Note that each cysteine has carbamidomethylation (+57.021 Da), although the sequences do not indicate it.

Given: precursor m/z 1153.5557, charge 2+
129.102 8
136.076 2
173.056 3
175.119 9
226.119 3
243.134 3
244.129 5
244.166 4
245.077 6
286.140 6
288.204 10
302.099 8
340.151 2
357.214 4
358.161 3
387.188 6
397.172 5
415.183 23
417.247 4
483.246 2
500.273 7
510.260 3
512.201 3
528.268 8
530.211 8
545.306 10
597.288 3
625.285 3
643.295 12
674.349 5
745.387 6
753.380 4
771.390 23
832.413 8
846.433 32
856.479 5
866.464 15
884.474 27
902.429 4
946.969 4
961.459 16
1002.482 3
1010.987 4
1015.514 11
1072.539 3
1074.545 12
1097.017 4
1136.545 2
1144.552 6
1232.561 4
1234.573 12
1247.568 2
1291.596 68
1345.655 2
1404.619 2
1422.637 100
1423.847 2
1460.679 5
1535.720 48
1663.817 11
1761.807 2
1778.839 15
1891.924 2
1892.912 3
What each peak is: y1 175.12, y2 288.20, y3 417.25, y4 545.31, y5 674.35, y6 745.39, y7 846.43, y8 961.46, y9 1074.55, y10 1234.57, y11 1291.60, y12 1422.64, y13 1535.72, y14 1663.82, y14^2 832.41, y15 1778.84, y16 1891.92, y17^2 1010.99, y19^2 1097.02, b3 286.14, b4 415.18, b5 528.27, b6 643.30, b7 771.39, b8 884.47, b9 1015.51, b10 1072.54, b11 1232.56, b12 1345.66, b13 1460.68, b16 1761.81, y12-18 1404.62, y17-17^2 1002.48, b4-18 397.17, b5-18 510.26, b6-18 625.29, b7-18 753.38, b8-18 866.46, a4 387.19, a5 500.27, a8 856.48, p-18^2 1144.55, internal GD 173.06, internal EL 243.13, internal DK 244.13, internal DE 245.08, internal GDE 302.10, internal DEL-18 340.15, internal LDK 357.21, internal DEL 358.16, y16 M+1 1892.91
Sequences that fit:
1. IGDELDKIMGCIDTAEQEIR: 0.99
Formula: C95H160N26O36S2 | Calculated mass: 2305.0930 Da | Precursor error: +1.7 ppm | Explained intensity: 92% | Bonds covered: 18 of 19 | Measured neutral mass: 2305.097 Da | Order not shown by the fragments: G2-D3

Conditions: Biological source: Borreliella burgdorferi. Sample conditions: run type: fraction series; strain: B31-5A4; extract: total proteome, high pH reversed-phase fractionation; fraction: fraction 13.